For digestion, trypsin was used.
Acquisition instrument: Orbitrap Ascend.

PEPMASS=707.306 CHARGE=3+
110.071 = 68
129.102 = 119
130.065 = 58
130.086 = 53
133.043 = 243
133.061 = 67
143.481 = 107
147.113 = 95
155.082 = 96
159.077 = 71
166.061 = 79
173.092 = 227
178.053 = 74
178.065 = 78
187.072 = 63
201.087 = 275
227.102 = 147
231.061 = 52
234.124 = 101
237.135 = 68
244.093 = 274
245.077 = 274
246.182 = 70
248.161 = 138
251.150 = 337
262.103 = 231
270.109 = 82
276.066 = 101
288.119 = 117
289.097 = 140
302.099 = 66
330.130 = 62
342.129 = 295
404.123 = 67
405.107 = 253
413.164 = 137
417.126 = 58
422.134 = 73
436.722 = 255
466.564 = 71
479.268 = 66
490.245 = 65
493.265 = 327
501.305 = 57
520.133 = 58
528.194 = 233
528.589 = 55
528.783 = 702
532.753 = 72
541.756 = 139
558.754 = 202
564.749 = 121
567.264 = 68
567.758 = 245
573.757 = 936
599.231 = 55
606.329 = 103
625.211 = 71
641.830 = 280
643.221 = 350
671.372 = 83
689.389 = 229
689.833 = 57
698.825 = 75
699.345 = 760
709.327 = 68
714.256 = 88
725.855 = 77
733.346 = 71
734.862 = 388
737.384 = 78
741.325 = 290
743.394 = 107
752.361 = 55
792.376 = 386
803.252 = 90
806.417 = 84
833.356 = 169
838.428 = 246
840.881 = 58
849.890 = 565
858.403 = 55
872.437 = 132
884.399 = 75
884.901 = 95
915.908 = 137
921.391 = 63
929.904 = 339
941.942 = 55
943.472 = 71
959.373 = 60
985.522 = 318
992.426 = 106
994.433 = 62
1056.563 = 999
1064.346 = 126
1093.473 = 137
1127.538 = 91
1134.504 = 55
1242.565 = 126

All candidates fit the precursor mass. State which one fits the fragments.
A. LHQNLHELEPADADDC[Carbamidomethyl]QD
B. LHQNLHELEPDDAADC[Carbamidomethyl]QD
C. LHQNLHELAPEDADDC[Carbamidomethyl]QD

C, sequence LHQNLHELAPEDADDC[Carbamidomethyl]QD.

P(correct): 99%
Fragment matches: 110.07 immonium H, 133.04 immonium C(cam), 159.08 internal DA-CO, 187.07 internal DA, 227.10 internal PE, 231.06 internal DD, 244.09 y2-H2O, 245.08 y2-NH3, 251.15 b2, 262.10 y2, 276.07 internal DC[Carbamidomethyl], 289.10 internal C[Carbamidomethyl]Q, 302.10 internal DAD, 342.13 internal PED, 404.12 y3-H2O, 405.11 y3-NH3, 413.16 internal APED, 417.13 internal DADD, 422.13 y3, 436.72 b7++, 493.27 b8++, 520.13 y4-NH3, 528.19 internal PEDAD, 528.78 b9++, 641.83 b11++, 643.22 internal PEDADD, 699.35 b12++, 725.86 b13-H2O++, 734.86 b13++, 743.39 b6, 792.38 b14++, 840.88 b15-H2O++, 849.89 b15++, 872.44 b7, 921.39 b16-NH3++, 929.90 b16++, 985.52 b8, 1056.56 b9, 1064.35 y9